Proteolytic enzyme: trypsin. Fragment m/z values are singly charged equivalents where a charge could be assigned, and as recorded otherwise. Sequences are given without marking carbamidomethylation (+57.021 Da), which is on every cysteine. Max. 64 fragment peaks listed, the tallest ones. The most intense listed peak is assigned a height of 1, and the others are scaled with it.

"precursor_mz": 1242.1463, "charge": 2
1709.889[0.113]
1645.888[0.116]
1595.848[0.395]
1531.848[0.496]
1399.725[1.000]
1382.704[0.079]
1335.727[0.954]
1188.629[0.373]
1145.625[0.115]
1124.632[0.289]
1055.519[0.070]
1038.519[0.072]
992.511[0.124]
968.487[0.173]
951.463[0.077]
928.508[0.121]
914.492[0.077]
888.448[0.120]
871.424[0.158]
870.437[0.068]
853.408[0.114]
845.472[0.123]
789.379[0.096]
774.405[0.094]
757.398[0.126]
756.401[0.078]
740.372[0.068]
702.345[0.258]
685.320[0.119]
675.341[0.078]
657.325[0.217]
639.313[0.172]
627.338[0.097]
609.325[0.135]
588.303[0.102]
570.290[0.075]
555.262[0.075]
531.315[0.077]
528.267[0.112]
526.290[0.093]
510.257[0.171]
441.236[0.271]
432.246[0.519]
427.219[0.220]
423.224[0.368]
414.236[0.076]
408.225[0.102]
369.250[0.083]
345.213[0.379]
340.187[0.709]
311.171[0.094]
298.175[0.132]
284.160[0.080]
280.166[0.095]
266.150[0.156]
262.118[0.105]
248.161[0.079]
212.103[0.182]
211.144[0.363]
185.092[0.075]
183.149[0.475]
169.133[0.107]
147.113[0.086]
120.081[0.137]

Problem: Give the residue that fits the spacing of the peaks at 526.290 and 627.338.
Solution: That is a gap of 101.048, so it matches threonine (T) (residue mass 101.048).

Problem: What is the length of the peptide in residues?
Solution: Its length is 23 residues.

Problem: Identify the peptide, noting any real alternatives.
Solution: VSPIETFNPVPNPVM(+15.99)NSLVSPTK - 0.99

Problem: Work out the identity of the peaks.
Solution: 120.081 = imm F, 147.113 = y1, 248.161 = y2, 266.150 = b3-H2O, 280.166 = int(SPI-H2O), 284.160 = b3, 298.175 = int(SPI), 311.171 = int(NPV), 340.187 = int(PIE), 345.213 = y3, 408.225 = int(NPVP), 414.236 = y4-H2O, 427.219 = int(SPIE), 432.246 = y4, 441.236 = int(PIET), 526.290 = b5, 531.315 = y5, 555.262 = int(PNPVM(+15.99)), 588.303 = int(PIETF), 609.325 = b6-H2O, 627.338 = b6, 702.345 = int(PIETFN), 774.405 = b7, 845.472 = y8, 870.437 = b8-H2O, 871.424 = b8-NH3, 888.448 = b8, 928.508 = y9-CH4SO, 992.511 = y9, 1124.632 = y11-CH4SO, 1188.629 = y11, 1335.727 = y13-CH4SO, 1382.704 = y13-NH3, 1399.725 = y13, 1531.848 = y15-CH4SO, 1595.848 = y15, 1645.888 = y16-CH4SO, 1709.889 = y16

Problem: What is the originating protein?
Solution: protein O-GlcNAcase (LOC118270400, A0A9R0D6G3, Spodoptera frugiperda), residues 429 to 451; number of other genes with the same peptide: 2.